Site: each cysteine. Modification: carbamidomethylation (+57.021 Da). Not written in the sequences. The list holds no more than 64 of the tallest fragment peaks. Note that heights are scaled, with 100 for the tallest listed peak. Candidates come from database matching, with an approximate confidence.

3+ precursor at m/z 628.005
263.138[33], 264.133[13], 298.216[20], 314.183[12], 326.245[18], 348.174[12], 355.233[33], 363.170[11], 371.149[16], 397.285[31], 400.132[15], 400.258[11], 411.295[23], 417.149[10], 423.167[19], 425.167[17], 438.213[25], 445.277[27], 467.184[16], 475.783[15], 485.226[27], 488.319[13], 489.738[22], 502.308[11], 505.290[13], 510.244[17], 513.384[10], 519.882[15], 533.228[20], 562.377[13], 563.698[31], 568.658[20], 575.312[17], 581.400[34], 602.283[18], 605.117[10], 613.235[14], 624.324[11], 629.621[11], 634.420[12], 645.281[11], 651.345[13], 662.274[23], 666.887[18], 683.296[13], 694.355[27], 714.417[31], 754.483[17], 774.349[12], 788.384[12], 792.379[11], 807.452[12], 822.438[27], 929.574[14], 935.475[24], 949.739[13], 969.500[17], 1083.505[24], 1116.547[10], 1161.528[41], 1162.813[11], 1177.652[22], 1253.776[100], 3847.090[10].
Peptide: ALVLIAFAQYLQQCPF, very likely, 90%
Modifications: only the fixed ones
Formula: C90H136N20O22S
Monoisotopic mass: 1880.9859 Da
Share of listed intensity explained: 12%
Cleavages seen: 6 of 15
Protein: Albumin (ALB, P02768)
Taxon: Homo sapiens
Measured neutral mass: 1880.993 Da
Matched peaks: y2 = 263.138, b4 = 397.285, y3 = 423.167, b6 = 581.400, y6 = 792.379, y8 = 1083.505

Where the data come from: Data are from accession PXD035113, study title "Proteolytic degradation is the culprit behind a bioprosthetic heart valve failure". Sampled organism(s): Homo sapiens. The study asks which factors drive structural valve deterioration of bioprosthetic heart valves fixed with ethylene glycol diglycidyl ether (EGDE) instead of glutaraldehyde. Proteomes of EGDE-treated bioprosthetic valves explanted because of structural valve deterioration were compared with native aortic valves excised for calcific aortic valve disease. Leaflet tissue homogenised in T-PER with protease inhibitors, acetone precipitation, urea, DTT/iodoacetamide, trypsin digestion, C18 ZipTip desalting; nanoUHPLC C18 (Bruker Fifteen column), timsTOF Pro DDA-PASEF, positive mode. Digested with trypsin.